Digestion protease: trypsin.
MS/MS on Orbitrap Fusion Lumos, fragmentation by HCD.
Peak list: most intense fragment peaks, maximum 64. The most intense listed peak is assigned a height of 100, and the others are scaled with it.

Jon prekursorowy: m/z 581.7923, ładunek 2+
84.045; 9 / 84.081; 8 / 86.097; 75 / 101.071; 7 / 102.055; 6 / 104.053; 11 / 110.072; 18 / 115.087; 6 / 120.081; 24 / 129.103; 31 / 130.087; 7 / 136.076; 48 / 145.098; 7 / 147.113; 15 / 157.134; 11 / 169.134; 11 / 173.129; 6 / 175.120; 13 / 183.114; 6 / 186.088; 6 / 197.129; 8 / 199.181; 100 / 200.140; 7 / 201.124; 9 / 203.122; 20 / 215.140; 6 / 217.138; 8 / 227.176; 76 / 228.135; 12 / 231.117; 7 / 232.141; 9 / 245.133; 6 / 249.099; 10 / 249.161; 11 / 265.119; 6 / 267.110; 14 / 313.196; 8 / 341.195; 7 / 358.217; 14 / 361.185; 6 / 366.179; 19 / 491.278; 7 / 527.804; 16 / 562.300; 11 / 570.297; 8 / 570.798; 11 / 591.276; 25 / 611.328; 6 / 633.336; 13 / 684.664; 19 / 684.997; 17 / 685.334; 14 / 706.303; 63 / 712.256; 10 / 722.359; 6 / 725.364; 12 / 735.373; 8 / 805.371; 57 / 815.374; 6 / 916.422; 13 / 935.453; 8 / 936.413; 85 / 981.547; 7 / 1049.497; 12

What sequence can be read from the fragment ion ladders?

Neutral mass 1161.570 Da (precursor m/z 581.7923, 2+).

y series, C-terminal end first, starting from the mass of water plus a proton (19.018):
y1 175.120: +156.102 = R
y2 232.141: +57.021 = G
y3 361.185: +129.044 = E
y5 591.276: +230.091 = a gap that could be E + T, or M + V
y6 706.303: +115.027 = D
y7 805.371: +99.068 = V
y8 936.413: +131.042 = M
y9 1049.497: +113.084 = L/I
The gap from the last y ion to the whole peptide (MH+) is 113.08, which corresponds to L/I

With a proton (1.007) as the starting point, the b ladder from the N-terminus reads:
b2 227.176: +226.169 = a gap consistent with L/I + L/I
b3 358.217: +131.041 = M

Combined: LLMVD[230.091 Da]EGR. These steps give only the mass of each gap. L = Leu or Ile.

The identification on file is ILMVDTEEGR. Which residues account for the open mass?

Gap 230.091 -> TE (230.090)
Calculated mass 1161.570 Da; observed 1161.570 Da.

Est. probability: 99%
Ions assigned: y1 +R 175.12, y2 +G 232.14, y3 +E 361.19, y5 +TE 591.28, y6 +D 706.30, y7 +V 805.37, y8 +M 936.41, y9 +L 1049.50, b2 +IL 227.18, b3 +M 358.22, a2 199.18, int. MV-CO 203.12, int. LM-CO 217.14, int. MV 231.12, int. LM 245.13, immonium E-H2O 84.05, immonium L/I 86.10, immonium E 102.06, immonium M 104.05
Likely also present: EHVPVYVTEDMVGHK, charge 3, m/z 580.62; its peaks: y1 147.11, b2 267.11, y3 341.20, b3 366.18, b5 562.30, b6 725.36, y7 815.37, y8 916.42